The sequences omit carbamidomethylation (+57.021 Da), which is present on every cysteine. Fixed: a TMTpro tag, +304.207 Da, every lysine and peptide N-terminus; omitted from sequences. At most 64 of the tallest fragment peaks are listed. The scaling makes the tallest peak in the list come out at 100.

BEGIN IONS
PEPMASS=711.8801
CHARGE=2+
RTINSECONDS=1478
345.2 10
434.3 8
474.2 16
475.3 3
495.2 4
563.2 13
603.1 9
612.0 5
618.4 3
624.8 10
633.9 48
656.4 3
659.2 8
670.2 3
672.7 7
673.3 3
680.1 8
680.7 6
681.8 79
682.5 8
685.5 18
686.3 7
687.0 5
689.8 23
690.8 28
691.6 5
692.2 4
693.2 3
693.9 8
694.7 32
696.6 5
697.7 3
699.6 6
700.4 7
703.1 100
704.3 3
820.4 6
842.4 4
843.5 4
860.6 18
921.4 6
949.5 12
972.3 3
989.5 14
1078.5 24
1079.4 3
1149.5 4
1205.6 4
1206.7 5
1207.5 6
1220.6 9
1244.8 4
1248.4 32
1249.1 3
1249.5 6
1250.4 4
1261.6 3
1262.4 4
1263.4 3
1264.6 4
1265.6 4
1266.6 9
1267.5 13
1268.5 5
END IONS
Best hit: EETREEAVR, 99%
Modifications: only the fixed ones | Precursor error: +1.5 ppm | Intensity explained: 40% | Backbone bonds with an ion: 7 of 8 | Protein: Retinaldehyde-binding protein 1 (Rlbp1, Q9Z275) | Taxon: Mus musculus | Neutral mass: 1421.746 Da | Order not shown by the fragments: T3-R4
Matched peaks:
ion	m/z
prec-H2O++	703.1
b8	1248.4
b6	1078.5
y4	474.2
y8	989.5
b2	563.2
b5	949.5
y3	345.2
b8++	624.8
a8	1220.6
y5	603.1
b1	434.3
b4	820.4
a5	921.4
y8++	495.2
b7	1149.5
y7-H2O	842.4
b6 M+1	1079.4
y8-NH3	972.3
y4 M+1	475.3

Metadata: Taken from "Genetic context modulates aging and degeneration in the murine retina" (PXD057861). Material from Mus musculus was analysed. Experimental condition: material: retina; mixed conditions: nine mouse strains at 4, 12 and 18 months, both sexes, plus pooled carrier channel. The proteins had been digested by trypsin. Instrument: Orbitrap Eclipse; fragmentation: CID. MS2 resolution: low (0.5 m/z tolerance).